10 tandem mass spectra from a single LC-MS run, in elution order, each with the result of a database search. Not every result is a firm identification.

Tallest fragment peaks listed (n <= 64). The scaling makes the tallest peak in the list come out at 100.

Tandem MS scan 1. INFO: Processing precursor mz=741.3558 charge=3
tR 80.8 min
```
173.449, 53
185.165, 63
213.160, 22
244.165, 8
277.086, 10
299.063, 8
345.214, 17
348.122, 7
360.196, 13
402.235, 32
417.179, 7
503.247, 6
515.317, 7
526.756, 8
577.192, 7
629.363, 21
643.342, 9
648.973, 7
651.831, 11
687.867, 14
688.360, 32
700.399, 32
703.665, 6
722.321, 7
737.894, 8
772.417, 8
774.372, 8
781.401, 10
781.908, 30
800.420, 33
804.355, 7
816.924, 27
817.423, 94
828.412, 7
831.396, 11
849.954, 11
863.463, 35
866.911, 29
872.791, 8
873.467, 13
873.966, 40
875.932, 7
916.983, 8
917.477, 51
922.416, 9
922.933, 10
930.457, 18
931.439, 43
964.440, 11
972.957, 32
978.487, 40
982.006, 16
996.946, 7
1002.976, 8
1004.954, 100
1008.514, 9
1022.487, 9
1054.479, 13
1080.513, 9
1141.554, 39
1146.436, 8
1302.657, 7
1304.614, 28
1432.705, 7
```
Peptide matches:
1) IVM[Oxidation]EANDKYYDYANLGPTK isolated at M+1 (confident, 99%)
Mods: oxidation on M3; Elemental formula: C99H149N23O33S; Calculated monoisotopic mass: 2220.0409 Da; Backbone bonds with an ion: 16 of 18; Source protein: ABC transporter, substrate-binding protein, family 5 (CLOSTASPAR_00806, C0CV05); Observed mass: 2221.046 Da (M+1 peak)
Identified fragments: 185.165 [a2], 213.160 [b2], 277.086 [internal M[Oxidation]E], 345.214 [y3], 348.122 [internal M[Oxidation]EA], 360.196 [b3], 402.235 [y4], 515.317 [y5], 629.363 [y6], 700.399 [y7], 774.372 [y13++], 831.396 [y14++], 863.463 [y8], 866.911 [y15++], 931.439 [y16++], 972.957 [y17-CH4SO++], 978.487 [y9], 1004.954 [y17++], 1022.487 [y18-CH4SO++], 1054.479 [y18++], 1080.513 [b9], 1141.554 [y10], 1304.614 [y11], 1432.705 [y12]

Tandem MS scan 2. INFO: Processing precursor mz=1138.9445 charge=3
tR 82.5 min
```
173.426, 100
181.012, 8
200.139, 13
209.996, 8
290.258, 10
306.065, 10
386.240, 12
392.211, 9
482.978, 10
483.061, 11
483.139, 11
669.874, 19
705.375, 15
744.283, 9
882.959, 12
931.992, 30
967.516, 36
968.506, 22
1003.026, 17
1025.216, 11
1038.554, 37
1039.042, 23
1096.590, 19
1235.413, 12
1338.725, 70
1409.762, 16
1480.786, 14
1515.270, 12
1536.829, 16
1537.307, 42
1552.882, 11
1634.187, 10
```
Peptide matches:
1) AAAKPAEETVKPVVNEEVAAAPVEEVKAEAPAAK isolated at M+1 (possible, 60%)
Observed mass: 3413.812 Da (M+1 peak)
Identified fragments: 200.139 [y2-H2O], 386.240 [y4], 669.874 [y13++], 705.375 [y14++], 931.992 [b18++], 967.516 [b19++], 968.506 [b10], 1003.026 [b20++], 1038.554 [b21++], 1096.590 [b11], 1338.725 [y13], 1409.762 [y14], 1480.786 [y15], 1536.829 [y30++]

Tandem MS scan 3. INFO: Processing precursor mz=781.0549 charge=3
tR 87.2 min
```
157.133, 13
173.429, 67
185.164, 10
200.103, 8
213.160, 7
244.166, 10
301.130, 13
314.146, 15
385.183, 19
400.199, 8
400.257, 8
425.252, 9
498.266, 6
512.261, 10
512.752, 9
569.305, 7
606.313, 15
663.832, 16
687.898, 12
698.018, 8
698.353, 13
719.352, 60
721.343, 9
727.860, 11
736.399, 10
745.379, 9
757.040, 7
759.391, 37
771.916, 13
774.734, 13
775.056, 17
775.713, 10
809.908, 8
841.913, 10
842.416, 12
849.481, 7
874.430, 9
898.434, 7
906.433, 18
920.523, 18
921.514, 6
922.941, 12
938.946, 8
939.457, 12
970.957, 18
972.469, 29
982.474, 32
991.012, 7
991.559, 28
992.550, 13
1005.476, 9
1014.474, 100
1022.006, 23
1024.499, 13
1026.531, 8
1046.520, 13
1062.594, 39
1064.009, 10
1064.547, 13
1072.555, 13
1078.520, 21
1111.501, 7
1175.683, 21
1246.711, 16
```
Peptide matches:
1) ALKSEEQLDDNLRYELM[Oxidation]TR isolated at M+1 (probable, 90%)
Mods: oxidation on M17; Elemental formula: C98H162N28O36S; Calculated monoisotopic mass: 2339.1427 Da; Backbone bonds with an ion: 9 of 18; Source protein: Phosphotransferase (ABID13_002155, A0A3E2V3K6); Observed mass: 2340.143 Da (M+1 peak)
Identified fragments: 157.133 [a2], 400.257 [b4], 606.313 [y9++], 663.832 [y10++], 719.352 [y17+++], 721.343 [y11++], 757.040 [y18+++], 759.391 [precursor-CH4SO+++], 775.056 [precursor-NH3+++], 841.913 [y13++], 842.416 [y13++ isotope], 874.430 [y14-CH4SO++], 906.433 [y14++], 970.957 [y15++], 982.474 [y16-CH4SO++], 1005.476 [y16-H2O++], 1014.474 [y16++], 1046.520 [y17-CH4SO++], 1078.520 [y17++]

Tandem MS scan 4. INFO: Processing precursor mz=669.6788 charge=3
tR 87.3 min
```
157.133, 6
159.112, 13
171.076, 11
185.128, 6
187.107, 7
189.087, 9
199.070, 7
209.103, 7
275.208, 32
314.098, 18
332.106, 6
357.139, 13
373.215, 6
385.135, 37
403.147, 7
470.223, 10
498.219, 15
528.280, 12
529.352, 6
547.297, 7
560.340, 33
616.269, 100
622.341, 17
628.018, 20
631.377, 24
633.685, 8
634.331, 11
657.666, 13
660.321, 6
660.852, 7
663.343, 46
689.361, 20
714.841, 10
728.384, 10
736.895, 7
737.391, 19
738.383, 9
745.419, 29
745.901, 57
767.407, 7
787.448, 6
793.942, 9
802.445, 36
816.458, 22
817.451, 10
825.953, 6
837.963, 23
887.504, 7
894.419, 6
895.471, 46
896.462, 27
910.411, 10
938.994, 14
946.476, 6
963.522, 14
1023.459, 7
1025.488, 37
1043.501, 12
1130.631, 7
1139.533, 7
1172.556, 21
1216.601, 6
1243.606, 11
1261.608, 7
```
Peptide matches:
1) ESDAILREEFANAGLDKK isolated at M+1 (confident, 99%)
Mods: none; Elemental formula: C86H140N24O31; Calculated monoisotopic mass: 2005.0116 Da; Backbone bonds with an ion: 12 of 17; Observed mass: 2006.015 Da (M+1 peak)
Identified fragments: 157.133 [internal AI-CO], 185.128 [internal AI], 187.107 [y3-NH3++], 189.087 [a2], 199.070 [b2-H2O], 275.208 [y2], 314.098 [b3-H2O], 332.106 [b3], 373.215 [y7++], 385.135 [b4-H2O], 403.147 [b4], 498.219 [b5-H2O], 528.280 [internal LREE], 560.340 [y5], 631.377 [y6], 663.343 [precursor-H2O+++], 689.361 [y12++], 714.841 [b13-H2O++], 736.895 [y13-H2O++], 737.391 [y13-NH3++], 745.419 [y7], 745.901 [y13++], 767.407 [b7-H2O], 802.445 [y14++], 816.458 [y8], 837.963 [y15++], 895.471 [y16++], 938.994 [y17++], 963.522 [y9], 1025.488 [b9-H2O], 1043.501 [b9], 1172.556 [b10-H2O], 1243.606 [b11-H2O], 1261.608 [b11]

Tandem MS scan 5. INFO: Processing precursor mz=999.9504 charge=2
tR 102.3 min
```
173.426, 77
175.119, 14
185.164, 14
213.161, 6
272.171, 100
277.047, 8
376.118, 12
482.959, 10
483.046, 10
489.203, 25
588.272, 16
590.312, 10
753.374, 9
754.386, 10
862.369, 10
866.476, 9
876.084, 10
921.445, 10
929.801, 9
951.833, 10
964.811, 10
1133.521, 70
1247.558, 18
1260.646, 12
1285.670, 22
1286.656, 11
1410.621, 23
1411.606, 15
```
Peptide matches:
1) LVC[+58.0055]DVYNPDGTAFTGDPR isolated at M+1 (probable, 90%)
Source protein: Glutamine synthetase (glnA, A0ABV1DCY4); Observed mass: 1997.886 Da (M+1 peak)
Identified fragments: 175.119 [y1], 185.164 [a2], 213.161 [b2], 272.171 [y2], 277.047 [internal C[+58.0055]D], 376.118 [internal VC[+58.0055]D], 489.203 [b4], 588.272 [b5], 921.445 [y9], 1133.521 [y11], 1247.558 [y12], 1410.621 [y13]

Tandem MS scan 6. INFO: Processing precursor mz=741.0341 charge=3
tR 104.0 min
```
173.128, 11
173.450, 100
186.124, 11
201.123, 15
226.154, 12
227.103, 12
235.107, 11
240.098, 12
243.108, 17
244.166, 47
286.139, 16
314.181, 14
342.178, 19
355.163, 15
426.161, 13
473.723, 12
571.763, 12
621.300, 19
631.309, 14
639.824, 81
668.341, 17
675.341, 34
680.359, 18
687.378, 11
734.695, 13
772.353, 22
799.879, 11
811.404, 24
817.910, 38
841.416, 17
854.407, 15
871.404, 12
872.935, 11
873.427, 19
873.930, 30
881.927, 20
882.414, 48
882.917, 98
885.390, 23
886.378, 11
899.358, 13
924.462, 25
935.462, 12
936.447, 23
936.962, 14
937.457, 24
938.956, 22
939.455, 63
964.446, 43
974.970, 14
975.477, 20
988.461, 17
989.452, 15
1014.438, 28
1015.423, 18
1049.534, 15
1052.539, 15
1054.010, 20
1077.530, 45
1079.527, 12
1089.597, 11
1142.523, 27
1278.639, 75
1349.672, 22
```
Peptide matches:
1) ISEQQGEVAPEQIMEEFKK isolated at M+1 (confident, 98%)
Mods: none; Elemental formula: C96H154N24O34S; Calculated monoisotopic mass: 2219.0780 Da; Backbone bonds with an ion: 10 of 18; Observed mass: 2220.080 Da (M+1 peak)
Identified fragments: 173.128 [a2], 201.123 [b2], 286.139 [internal GEV], 355.163 [internal PEQ], 631.309 [y10-NH3++], 639.824 [y10++], 675.341 [y11++], 680.359 [y5], 734.695 [precursor-H2O+++], 772.353 [b7], 811.404 [y6], 817.910 [y14++], 871.404 [b8], 872.935 [y15-H2O++], 873.427 [y15-NH3++], 873.930 [y15-NH3++ isotope], 881.927 [y15++], 936.962 [y16-H2O++], 937.457 [y16-NH3++], 1052.539 [y8], 1054.010 [y18++], 1278.639 [y10], 1349.672 [y11]

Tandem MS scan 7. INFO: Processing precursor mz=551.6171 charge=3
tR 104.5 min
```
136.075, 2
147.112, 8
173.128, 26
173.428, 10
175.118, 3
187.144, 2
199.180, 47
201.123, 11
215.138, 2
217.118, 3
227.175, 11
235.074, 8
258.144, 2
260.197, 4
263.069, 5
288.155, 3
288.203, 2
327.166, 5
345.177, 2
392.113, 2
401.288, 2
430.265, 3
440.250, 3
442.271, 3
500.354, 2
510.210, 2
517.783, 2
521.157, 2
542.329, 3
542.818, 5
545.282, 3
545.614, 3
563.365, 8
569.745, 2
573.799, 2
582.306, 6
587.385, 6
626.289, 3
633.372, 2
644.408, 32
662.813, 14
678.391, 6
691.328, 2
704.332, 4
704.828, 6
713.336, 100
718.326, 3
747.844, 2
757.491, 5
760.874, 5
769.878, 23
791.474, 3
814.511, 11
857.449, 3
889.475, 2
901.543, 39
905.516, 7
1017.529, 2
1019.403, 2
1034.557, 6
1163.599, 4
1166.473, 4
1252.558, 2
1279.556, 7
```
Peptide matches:
1) IITC[+58.0055]EENLDRFLK isolated at M+1 (probable, 90%)
Observed mass: 1651.829 Da (M+1 peak)
Identified fragments: 147.112 [y1], 187.144 [internal IT-CO], 199.180 [a2], 215.138 [internal IT], 227.175 [b2], 235.074 [internal TC[+58.0055]-CO], 260.197 [y2], 263.069 [internal TC[+58.0055]], 392.113 [internal TC[+58.0055]E], 517.783 [y8++], 521.157 [internal TC[+58.0055]EE], 545.282 [precursor-H2O+++], 545.614 [precursor-H2O+++ isotope], 563.365 [y4], 582.306 [y9++], 662.813 [y10++], 678.391 [y5], 704.332 [y11-H2O++], 704.828 [y11-NH3++], 713.336 [y11++], 760.874 [y12-H2O++], 769.878 [y12++], 791.474 [y6], 905.516 [y7], 1017.529 [y8-NH3], 1034.557 [y8], 1163.599 [y9]

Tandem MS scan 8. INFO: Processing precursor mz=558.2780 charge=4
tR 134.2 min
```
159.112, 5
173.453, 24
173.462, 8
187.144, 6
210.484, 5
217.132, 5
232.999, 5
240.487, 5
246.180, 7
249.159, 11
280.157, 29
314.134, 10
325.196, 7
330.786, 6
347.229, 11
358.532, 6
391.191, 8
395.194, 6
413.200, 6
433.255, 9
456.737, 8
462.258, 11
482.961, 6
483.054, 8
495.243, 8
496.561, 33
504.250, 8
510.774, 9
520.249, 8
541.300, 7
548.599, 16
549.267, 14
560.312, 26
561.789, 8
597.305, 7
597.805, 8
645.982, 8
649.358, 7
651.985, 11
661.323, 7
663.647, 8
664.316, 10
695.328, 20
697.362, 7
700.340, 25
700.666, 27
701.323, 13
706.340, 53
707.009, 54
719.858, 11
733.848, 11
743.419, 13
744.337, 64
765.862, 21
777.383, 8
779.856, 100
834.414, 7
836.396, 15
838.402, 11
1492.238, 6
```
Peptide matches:
1) LYRPFC[Carboxymethyl]AQALIDAIPDTVK and a calcium ion in place of two protons (+37.947 Da), position not fixed by the fragments (possible, 40%)
Observed mass: 2229.083 Da
Identified fragments: 217.132 [b3++], 246.180 [y2], 249.159 [a2], 280.157 [y5++], 314.134 [internal PDT], 347.229 [y3], 413.200 [internal PDTV], 433.255 [b3], 462.258 [y4], 541.300 [y5-H2O], 561.789 [y10++], 597.305 [y11++], 597.805 [y11++ isotope], 651.985 [y17+++], 706.340 [y18+++], 744.337 [b12++], 779.856 [b13++], 836.396 [b14++]

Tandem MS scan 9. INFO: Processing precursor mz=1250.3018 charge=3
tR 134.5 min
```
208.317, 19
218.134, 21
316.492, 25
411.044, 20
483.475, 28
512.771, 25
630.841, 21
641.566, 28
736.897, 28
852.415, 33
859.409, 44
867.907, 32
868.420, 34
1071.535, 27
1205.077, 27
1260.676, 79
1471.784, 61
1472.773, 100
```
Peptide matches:
1) ATLDTIEEGEM[Oxidation]TKDLALITTNPNPVVLNSEDFIK isolated at M+1 (possible, 60%)
Observed mass: 3747.884 Da (M+1 peak)
Identified fragments: 630.841 [y11++], 852.415 [y7], 859.409 [b16-NH3++], 867.907 [b16++], 1260.676 [y11], 1471.784 [y13]

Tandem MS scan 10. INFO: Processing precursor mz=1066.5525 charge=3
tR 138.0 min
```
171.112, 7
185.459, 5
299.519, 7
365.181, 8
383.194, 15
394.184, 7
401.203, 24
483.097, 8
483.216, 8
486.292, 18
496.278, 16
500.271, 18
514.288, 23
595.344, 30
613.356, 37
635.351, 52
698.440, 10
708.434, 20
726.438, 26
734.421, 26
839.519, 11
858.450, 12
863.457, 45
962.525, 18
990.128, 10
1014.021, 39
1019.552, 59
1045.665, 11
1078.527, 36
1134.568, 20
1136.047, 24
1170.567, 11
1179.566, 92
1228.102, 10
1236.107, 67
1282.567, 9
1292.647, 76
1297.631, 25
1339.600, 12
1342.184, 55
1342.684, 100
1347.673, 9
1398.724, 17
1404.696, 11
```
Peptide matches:
1) LGTEIVLISDEPYRELAYDGVEVPYVTR isolated at M+1 (confident, 99%)
Mods: none; Elemental formula: C145H226N34O47; Calculated monoisotopic mass: 3195.6340 Da; Backbone bonds with an ion: 17 of 27; Observed mass: 3196.636 Da (M+1 peak)
Identified fragments: 171.112 [b2], 383.194 [b4-H2O], 401.203 [b4], 486.292 [a5], 496.278 [b5-H2O], 514.288 [b5], 595.344 [b6-H2O], 613.356 [b6], 635.351 [y5], 698.440 [a7], 708.434 [b7-H2O], 726.438 [b7], 734.421 [y6], 839.519 [b8], 858.450 [b15++], 863.457 [y7], 962.525 [y8], 1014.021 [y17++], 1019.552 [y9], 1078.527 [y18++], 1134.568 [y10], 1136.047 [y19++], 1170.567 [y20-H2O++], 1179.566 [y20++], 1236.107 [y21++], 1292.647 [y22++], 1297.631 [y11], 1342.184 [y23++], 1342.684 [y23++ isotope], 1398.724 [y24++]

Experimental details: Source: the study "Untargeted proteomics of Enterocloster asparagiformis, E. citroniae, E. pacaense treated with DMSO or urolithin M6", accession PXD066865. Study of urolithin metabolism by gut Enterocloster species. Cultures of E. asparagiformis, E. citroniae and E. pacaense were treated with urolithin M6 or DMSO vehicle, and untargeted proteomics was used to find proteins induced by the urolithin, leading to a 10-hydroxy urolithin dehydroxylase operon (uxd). Conditions of this sample: material: cell lysate; treatment: vehicle (DMSO); time: 4 h. The digest was prepared with trypsin. The spectra were recorded on Orbitrap Fusion.